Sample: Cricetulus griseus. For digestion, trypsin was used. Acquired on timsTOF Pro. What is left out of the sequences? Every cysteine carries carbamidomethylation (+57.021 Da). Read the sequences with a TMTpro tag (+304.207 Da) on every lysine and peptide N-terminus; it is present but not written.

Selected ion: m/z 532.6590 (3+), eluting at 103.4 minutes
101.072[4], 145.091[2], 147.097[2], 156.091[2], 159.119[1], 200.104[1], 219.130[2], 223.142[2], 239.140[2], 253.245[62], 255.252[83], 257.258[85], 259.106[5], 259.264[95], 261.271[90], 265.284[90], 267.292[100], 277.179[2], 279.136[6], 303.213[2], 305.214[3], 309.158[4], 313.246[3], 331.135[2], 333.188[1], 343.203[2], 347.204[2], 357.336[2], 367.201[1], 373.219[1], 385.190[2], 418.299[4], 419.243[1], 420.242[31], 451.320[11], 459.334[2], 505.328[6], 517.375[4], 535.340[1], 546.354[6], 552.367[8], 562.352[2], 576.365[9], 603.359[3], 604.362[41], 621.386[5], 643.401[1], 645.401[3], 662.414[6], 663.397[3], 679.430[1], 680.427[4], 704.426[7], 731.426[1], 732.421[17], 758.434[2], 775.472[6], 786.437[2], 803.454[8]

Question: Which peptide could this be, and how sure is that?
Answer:
1. DLAQALQTK [0.99]

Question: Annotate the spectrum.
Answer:
101.072,immonium Q
305.214,whole tag
420.242,b1
451.320,y1
505.328,a2
535.340,y2-NH3
552.367,y2
576.365,a3
604.362,b3
662.414,y3-H2O
663.397,y3-NH3
680.427,y3
704.426,a4
732.421,b4
786.437,b5-NH3
803.454,b5

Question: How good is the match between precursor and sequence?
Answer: With a calculated m/z of 532.6586, the error comes to +0.8 ppm.

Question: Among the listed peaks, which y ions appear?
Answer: y1, y2 and y3.

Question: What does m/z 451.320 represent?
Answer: The peak at m/z 451.320 is y1: the last residue (K), charge 1+.

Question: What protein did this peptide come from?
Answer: Fatty acid synthase (Fasn, G3GXD7), residues 1144 to 1152 (shared; other genes: 1).